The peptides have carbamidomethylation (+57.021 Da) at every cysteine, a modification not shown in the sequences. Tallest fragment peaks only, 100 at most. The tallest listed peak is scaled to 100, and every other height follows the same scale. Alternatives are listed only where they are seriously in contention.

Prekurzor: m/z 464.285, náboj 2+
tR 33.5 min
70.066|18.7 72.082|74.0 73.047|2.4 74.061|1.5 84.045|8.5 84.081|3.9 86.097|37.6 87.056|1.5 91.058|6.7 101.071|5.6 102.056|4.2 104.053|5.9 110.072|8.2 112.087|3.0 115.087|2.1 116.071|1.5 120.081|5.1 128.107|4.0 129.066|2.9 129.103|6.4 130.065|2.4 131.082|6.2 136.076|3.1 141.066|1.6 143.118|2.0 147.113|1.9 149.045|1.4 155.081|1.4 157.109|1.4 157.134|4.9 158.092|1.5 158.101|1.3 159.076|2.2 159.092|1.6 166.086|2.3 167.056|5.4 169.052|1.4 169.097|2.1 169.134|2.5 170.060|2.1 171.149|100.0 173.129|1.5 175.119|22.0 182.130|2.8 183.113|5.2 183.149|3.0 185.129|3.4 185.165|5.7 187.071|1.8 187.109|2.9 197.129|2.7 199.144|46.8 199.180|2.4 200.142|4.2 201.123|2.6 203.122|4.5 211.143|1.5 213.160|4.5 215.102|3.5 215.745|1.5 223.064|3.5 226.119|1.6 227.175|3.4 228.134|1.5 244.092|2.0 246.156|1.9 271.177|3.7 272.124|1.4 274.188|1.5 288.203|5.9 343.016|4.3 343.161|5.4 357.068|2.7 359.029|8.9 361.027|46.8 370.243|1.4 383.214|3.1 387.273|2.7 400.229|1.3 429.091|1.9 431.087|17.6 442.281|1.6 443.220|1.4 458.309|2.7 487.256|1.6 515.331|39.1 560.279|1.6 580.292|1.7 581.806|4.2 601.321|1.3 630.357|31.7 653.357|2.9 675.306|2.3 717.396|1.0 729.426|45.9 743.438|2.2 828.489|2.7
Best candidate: VVVDGAVIR, firm, 99%
Modified residues: none
Chemical formula: C41H74N12O12
Calculated monoisotopic mass: 926.5549 Da
Intensity explained: 62%
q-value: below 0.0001
From protein: Low molecular weight antigen MTB12-like C-terminal domain-containing protein (FRAAL6489, Q0RBS2)
Taxon: Frankia alni
Residues the ladder does not order: none
Explained peaks: 72.082 immonium V | 86.097 immonium L/I | 101.071 int. GA-CO | 112.087 immonium R-NH3 | 129.066 int. GA | 157.109 y1-H2O | 158.092 y1-NH3 | 171.149 a2 | 175.119 y1 | 185.165 int. VI-CO | 187.109 int. VD-CO | 199.144 b2 | 213.160 int. VI | 215.102 int. VD | 228.134 int. GAV | 244.092 int. DGA | 271.177 y2-NH3 | 272.124 int. VDG | 288.203 y2 | 343.161 int. VDGA | 370.243 y3-NH3 | 387.273 y3 | 458.309 y4 | 515.331 y5 | 630.357 y6 | 729.426 y7 | 828.489 y8

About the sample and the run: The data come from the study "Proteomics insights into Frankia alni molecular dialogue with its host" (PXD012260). The sample comes from Frankia alni ACN14a. Experimental condition: strain: ACN14a. Digest: trypsin. Which instrument? Q Exactive.